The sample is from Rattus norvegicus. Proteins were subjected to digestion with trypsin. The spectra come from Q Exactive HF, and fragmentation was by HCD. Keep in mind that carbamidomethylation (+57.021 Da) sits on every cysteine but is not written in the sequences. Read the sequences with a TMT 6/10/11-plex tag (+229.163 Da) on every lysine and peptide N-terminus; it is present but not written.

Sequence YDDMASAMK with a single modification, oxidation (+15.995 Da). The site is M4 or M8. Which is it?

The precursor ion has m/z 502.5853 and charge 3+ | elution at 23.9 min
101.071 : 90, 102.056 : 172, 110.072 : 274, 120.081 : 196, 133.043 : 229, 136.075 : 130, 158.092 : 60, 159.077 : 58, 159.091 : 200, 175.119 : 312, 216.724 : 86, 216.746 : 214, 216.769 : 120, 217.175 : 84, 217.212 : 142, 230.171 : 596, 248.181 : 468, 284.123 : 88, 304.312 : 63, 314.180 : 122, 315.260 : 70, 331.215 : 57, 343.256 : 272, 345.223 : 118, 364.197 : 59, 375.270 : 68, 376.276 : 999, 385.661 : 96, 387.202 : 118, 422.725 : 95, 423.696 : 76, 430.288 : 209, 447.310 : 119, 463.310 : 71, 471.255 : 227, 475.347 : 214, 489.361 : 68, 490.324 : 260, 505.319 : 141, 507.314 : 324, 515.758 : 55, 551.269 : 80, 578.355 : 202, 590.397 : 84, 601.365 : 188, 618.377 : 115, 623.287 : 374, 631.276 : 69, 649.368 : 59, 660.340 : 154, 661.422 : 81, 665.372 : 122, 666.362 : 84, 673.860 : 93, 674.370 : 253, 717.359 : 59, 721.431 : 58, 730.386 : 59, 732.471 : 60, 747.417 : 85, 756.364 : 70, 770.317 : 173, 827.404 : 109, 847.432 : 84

With the modification at M4, the peptide reads YDDM(+15.99)ASAMK. Supporting ion data: y2 at 507.314, y3 at 578.355 and b4 at 770.317. Fit: M4, not M8.

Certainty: secure
Assignments: 136.08: Y immonium, 230.17: cleaved tag, 376.28: y1, 507.31: y2, 578.36: y3, 623.29: b3, 665.37: y4, 770.32: b4